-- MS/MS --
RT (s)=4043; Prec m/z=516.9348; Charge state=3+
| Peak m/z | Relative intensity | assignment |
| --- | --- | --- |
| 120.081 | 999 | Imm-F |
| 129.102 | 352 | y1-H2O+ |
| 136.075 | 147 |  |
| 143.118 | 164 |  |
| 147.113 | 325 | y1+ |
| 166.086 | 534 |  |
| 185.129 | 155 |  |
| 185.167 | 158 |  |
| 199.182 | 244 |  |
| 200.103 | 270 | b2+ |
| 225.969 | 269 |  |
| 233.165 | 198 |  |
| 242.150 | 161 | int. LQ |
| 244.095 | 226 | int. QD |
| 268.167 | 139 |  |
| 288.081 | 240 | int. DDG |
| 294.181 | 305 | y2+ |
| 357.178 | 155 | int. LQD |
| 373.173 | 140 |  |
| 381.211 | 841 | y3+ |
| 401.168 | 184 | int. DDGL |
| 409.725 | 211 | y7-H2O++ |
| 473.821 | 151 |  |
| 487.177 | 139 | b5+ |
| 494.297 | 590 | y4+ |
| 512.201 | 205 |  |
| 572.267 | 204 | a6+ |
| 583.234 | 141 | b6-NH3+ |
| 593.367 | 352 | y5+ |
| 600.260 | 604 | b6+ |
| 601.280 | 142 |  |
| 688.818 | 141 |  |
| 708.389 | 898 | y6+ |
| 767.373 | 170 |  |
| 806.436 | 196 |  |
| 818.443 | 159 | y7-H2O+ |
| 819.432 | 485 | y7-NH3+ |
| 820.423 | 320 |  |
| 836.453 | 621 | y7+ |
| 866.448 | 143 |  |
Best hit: AQDDGLLQDVISFK
Estimated confidence: 0.99
Mass error: -0.4 ppm
Bond coverage: 10 of 13
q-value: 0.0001
Observed mass: 1547.783 Da

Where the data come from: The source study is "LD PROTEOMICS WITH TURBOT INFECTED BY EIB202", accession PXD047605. Source organism: Scophthalmus maximus. Sample details: material: liver lipid droplets; time: 48 hours post-injection; treatment: PBS injection (control). Proteolysis: trypsin. Run on Q Exactive HF, fragmented with HCD.